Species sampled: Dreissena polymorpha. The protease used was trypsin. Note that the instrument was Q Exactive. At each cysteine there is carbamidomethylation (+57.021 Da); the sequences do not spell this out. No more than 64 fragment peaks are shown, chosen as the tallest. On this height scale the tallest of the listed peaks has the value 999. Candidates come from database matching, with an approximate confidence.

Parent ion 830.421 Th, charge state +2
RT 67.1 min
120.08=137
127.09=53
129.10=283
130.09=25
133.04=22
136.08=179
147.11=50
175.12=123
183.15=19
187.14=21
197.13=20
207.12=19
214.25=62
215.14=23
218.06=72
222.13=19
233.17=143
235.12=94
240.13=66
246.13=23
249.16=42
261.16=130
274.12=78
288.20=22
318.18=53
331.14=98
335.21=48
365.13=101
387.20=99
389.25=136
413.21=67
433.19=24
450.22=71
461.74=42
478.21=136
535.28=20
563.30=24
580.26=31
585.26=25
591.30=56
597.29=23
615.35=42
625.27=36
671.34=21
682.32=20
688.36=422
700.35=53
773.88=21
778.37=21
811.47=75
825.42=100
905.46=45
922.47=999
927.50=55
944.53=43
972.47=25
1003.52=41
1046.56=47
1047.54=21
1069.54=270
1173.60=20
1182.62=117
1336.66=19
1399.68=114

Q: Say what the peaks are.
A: 120.08 = F immonium; 133.04 = C(cam) immonium; 175.12 = y1; 187.14 = int(IT-CO); 197.13 = int(IT-H2O); 207.12 = int(PH-CO); 215.14 = int(IT); 218.06 = int(GC); 233.17 = a2; 235.12 = int(PH); 246.13 = int(CL-CO); 261.16 = b2; 274.12 = int(CL); 318.18 = b3; 331.14 = int(GCL); 365.13 = int(FGC); 389.25 = y3; 413.21 = y7++; 450.22 = a4; 461.74 = y8++; 478.21 = b4; 535.28 = y9++; 563.30 = a5; 591.30 = b5; 671.34 = y6-NH3; 688.36 = y6; 700.35 = y12++; 773.88 = y13++; 825.42 = y7; 905.46 = y8-NH3; 922.47 = y8; 972.47 = b8; 1069.54 = b9; 1182.62 = y10; 1399.68 = y12

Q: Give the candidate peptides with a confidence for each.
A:
1) IFGCLFPHPSDITR, probability 99%

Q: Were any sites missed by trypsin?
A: None present.

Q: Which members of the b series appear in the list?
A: b2, b3, b4, b5, b8 and b9.

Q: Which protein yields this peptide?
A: Lipoxygenase domain-containing protein (DPMN_013206, A0A9D4S276), residues 148 to 161.